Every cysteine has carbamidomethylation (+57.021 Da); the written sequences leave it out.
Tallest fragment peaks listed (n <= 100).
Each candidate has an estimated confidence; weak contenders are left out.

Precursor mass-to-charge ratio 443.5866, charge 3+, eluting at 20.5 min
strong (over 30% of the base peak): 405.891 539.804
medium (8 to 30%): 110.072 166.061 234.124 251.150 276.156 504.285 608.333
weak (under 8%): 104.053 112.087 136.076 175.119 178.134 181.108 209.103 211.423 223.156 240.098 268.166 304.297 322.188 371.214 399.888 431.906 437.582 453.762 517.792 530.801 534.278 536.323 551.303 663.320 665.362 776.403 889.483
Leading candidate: IHATLLEYGRR (confidence 99%)
Modified residues: none
Calculated mass: 1327.7361 Da
Explained intensity: 85%
Cleavages seen: 7 of 10
Source protein: Coiled-coil domain-containing protein 93 (CCDC93, Q567U6)
Precursor neutral mass: 1327.738 Da
Assignments: 175.12 (y(1)) | 551.30 (y(4)) | 276.16 (y(4)(2+)) | 453.76 (y(7)(2+)) | 504.29 (y(8)(2+)) | 539.80 (y(9)(2+)) | 608.33 (y(10)(2+)) | 405.89 (y(10)(3+)) | 251.15 (b(2)) | 322.19 (b(3)) | 536.32 (b(5)) | 371.21 (y(3)-NH3) | 534.28 (y(4)-NH3) | 663.32 (y(5)-NH3) | 776.40 (y(6)-NH3) | 889.48 (y(7)-NH3) | 530.80 (y(9)-H2O(2+)) | 223.16 (a(2)) | 437.58 (prec-H2O(3+)) | 181.11 (int HA-CO) | 209.10 (int HA) | 110.07 (immonium H) | 112.09 (immonium R-NH3) | 136.08 (immonium Y)

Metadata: Sample source (organism): Homo sapiens. Experimental condition: strain: U2OS; material: cells; method: Q Exactive HF; fraction: F6. Digest: trypsin. These are HCD spectra.